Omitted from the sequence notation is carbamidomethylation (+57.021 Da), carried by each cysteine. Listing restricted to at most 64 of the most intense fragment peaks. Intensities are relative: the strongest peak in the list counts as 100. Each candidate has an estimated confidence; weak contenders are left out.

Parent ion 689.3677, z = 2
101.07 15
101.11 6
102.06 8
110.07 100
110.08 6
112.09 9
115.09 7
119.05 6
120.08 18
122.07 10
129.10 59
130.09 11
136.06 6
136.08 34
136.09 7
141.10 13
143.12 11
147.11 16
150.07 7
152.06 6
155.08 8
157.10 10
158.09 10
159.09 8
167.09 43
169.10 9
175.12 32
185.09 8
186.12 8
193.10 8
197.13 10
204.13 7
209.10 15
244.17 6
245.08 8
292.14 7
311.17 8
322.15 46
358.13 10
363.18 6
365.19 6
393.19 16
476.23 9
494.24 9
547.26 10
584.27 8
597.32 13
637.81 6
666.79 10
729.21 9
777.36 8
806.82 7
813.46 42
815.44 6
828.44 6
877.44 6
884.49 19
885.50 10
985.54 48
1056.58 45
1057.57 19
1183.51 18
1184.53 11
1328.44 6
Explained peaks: 110.07 is imm(H); 112.09 is imm(R-NH3); 141.10 is internal AP-CO; 157.10 is a(2); 158.09 is y(1)-NH3; 169.10 is internal AP; 175.12 is y(1); 185.09 is b(2); 197.13 is internal PV; 209.10 is internal AH; 311.17 is internal PVN; 322.15 is b(3); 365.19 is a(4); 393.19 is b(4); 476.23 is b(5)-H2O; 494.24 is b(5); 547.26 is b(6)-H2O; 597.32 is y(12)²⁺; 813.46 is y(8); 985.54 is y(10); 1056.58 is y(11)
First choice: (+26)-SAHATAPVNIAGSR [40%]; else something else [60%]

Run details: The study's record names Escherichia coli and Homo sapiens. Cleavage enzyme: trypsin. Fragmentation mode: HCD.